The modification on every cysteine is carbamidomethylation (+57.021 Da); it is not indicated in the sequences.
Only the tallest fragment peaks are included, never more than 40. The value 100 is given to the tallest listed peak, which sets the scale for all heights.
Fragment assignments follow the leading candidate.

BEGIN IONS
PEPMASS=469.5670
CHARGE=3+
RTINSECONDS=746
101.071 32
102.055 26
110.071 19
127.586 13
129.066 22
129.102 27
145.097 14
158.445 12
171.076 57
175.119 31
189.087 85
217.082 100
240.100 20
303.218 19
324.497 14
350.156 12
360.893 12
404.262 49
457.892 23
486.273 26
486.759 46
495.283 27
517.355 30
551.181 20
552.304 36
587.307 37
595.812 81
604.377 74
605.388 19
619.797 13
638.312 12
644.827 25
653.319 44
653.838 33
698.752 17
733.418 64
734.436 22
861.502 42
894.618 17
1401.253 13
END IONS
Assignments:
  101.071 Q immonium
  102.055 E immonium
  175.119 y1
  189.087 a2
  217.082 b2
  303.218 y2
  404.262 y3
  486.273 y8-H2O++
  486.759 y8-NH3++
  517.355 y4
  552.304 y9++
  587.307 y10-NH3++
  595.812 y10++
  604.377 y5
  653.319 y11++
  733.418 y6
First choice: TDSNQQESITKR
Posterior probability: 99%
Alternative assignments: none
PTMs: none | Theoretical neutral mass: 1405.6797 Da | Bonds covered: 9 of 11 | From protein: SPARC-like protein 1 (SPARCL1, Q14515) | Residues: 149-160 | Residues whose order the peaks leave open: N4-Q6

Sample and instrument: This one is from Homo sapiens. For these spectra the fragmentation method was HCD.